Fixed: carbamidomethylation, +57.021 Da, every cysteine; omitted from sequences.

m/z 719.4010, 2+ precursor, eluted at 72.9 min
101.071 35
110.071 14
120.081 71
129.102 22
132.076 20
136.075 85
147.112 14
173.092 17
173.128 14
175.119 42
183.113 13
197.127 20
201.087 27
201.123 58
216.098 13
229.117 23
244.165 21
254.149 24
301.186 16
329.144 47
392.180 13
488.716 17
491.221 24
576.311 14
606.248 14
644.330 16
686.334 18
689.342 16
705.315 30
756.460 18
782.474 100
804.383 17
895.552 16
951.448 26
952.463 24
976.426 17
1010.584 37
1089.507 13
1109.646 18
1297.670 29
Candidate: AEQVDIPGLTLGPK (secure, 99%)
Modified residues: none
Elemental formula: C64H108N16O21
Calculated mass: 1436.7875 Da
Mass error: -0.0 ppm
Bond coverage: 8 of 13
Observed mass: 1436.787 Da
Peak identities:
m/z 101.07: immonium Q
m/z 129.10: y1-H2O
m/z 147.11: y1
m/z 173.09: a2
m/z 201.09: b2
m/z 244.17: y2
m/z 301.19: y3
m/z 329.14: b3
m/z 782.47: y8
m/z 895.55: y9
m/z 1010.58: y10
m/z 1109.65: y11

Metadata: Digestion of the proteins employed trypsin. Spectra were acquired by HCD fragmentation; the instrument was Q Exactive HF-X.